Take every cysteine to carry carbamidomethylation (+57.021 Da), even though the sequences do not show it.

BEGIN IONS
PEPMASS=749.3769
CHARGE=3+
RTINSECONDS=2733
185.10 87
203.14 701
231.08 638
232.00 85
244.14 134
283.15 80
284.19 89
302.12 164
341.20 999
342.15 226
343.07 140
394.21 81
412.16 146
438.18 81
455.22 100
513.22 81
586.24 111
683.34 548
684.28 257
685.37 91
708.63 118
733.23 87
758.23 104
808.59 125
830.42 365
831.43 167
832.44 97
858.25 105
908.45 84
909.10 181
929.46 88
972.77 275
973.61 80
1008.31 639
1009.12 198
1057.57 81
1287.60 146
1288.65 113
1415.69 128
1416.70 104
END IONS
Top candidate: TEAGATVTVKDDQVFPMNPPK at M+1 - 0.90
Modifications: none
Elemental formula: C98H157N25O33S
Organism: Homo sapiens
Order not fixed by the main ion series: T1-E2, G4-A5, V9-K10, V14-F15, P20-K21
Peak identities:
a2: 203.14
b2: 231.08
y2: 244.14
b3-H2O: 284.19
b3: 302.12
y3: 341.20
b5-H2O: 412.16
y4-NH3: 438.18
y4: 455.22
b6-H2O: 513.22
y5: 586.24
y6: 683.34
y6 iso1: 684.28
y12++ or b14++: 708.63
y13++: 758.23
y14++: 808.59
y7 or b9: 830.42
y15++: 858.25
y16++: 908.45
y8: 929.46
y18++: 972.77
y19++: 1008.31
y9: 1057.57
y11: 1287.60
y11 iso1: 1288.65
y12 or b14: 1415.69

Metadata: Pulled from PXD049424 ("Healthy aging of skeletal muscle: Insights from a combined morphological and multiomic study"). Source organism: Homo sapiens. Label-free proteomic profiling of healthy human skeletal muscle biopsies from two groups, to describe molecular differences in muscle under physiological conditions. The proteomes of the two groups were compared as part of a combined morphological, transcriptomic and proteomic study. Experimental condition: material: skeletal muscle biopsy; clinical group: healthy (no neuromuscular disorder); extract: whole tissue protein lysate, tryptic digest. Digestion enzyme: trypsin. Data were collected with HCD fragmentation on Orbitrap Fusion Lumos. Fragment masses are of low resolution, good to about 0.5 m/z.